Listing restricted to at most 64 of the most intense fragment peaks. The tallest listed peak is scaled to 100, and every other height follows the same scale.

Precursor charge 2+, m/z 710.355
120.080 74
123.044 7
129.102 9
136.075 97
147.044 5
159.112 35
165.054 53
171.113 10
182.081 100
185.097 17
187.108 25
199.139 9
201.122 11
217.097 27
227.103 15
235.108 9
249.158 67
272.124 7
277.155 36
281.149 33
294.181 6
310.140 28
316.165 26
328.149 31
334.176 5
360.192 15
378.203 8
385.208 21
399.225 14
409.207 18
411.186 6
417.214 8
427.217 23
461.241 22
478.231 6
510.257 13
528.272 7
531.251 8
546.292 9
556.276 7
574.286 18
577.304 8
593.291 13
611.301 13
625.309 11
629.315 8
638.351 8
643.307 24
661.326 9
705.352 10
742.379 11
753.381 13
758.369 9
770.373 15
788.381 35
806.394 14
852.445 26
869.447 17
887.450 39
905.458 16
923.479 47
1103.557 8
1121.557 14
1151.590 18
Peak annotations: 120.08 (immonium F), 136.08 (immonium Y), 159.11 (internal SV-CO), 182.08 (y1), 187.11 (internal SV), 201.12 (internal TV), 217.10 (internal FS-H2O), 227.10 (internal PE), 235.11 (internal FS), 249.16 (a2), 277.16 (b2), 281.15 (y2), 310.14 (internal TPE-H2O), 316.17 (internal VFS-H2O), 328.15 (internal TPE), 334.18 (internal VFS), 360.19 (b3-H2O), 378.20 (b3), 427.22 (internal PETV), 461.24 (b4-H2O), 574.29 (internal PETVF), 705.35 (b6), 788.38 (b7-H2O), 806.39 (b7), 887.45 (b8-H2O), 905.46 (b8), 1121.56 (b10-H2O)
Putative peptide: LYTTPETVFSVY
Match confidence: almost certain, 99%
Chemical formula: C68H98N12O21
Intensity explained: 63%
Precursor neutral mass: 1418.695 Da

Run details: The sample was digested using trypsin.